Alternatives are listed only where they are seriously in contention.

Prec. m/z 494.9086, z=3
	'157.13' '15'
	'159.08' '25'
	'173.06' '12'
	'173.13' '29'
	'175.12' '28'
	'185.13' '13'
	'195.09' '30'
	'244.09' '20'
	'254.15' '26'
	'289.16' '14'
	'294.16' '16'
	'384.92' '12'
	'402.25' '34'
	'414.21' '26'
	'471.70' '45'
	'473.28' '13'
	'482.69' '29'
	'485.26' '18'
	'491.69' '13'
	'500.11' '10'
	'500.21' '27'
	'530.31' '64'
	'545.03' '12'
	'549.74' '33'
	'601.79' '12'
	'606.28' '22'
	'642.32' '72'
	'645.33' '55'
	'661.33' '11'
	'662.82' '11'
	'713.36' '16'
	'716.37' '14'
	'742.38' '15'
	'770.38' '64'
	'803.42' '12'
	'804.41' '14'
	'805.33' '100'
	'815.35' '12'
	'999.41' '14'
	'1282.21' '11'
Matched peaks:
175.12  y1
805.33  y8
471.70  y9 2+
999.41  y10
500.21  y10 2+
549.74  y11 2+
606.28  y12 2+
662.82  y13 2+
159.08  b2
491.69  y10-NH3 2+
254.15  b3-H2O
294.16  int. VGH
Rank 1: GTLLVGHGC(cam)N(-nh3)GSATR [70%]
Neutral mass: 1481.704 Da

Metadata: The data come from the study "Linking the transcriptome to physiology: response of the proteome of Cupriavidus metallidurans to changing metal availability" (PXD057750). The sample was prepared from Cupriavidus metallidurans CH34. Sample details: medium: Tris-buffered mineral salt medium with sodium gluconate. The digestion used trypsin. Instrument: Orbitrap Exploris 480 (fragmentation by HCD).